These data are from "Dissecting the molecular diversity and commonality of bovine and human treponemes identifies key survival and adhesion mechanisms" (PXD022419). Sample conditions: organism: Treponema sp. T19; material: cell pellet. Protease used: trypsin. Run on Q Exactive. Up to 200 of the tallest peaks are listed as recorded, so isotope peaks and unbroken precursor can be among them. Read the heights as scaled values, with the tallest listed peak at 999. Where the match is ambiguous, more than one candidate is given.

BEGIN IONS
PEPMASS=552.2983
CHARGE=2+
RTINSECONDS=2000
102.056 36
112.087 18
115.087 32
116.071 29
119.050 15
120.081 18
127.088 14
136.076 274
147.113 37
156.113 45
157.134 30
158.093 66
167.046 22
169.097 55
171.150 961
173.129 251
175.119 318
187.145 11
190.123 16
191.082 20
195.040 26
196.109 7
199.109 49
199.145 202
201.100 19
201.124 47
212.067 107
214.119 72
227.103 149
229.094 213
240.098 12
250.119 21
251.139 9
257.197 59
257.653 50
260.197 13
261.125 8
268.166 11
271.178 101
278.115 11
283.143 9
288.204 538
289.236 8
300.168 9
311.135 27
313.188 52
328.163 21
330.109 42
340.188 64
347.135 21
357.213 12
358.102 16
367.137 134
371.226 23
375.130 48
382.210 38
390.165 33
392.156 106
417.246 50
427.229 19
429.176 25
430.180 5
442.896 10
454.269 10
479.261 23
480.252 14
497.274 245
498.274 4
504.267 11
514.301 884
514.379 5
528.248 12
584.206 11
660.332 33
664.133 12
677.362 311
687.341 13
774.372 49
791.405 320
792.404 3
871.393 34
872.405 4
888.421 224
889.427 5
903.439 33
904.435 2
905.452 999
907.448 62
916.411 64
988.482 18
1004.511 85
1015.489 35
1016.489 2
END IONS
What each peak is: no ion series assigned
Sequence: no confident match
Precursor neutral mass: 1102.582 Da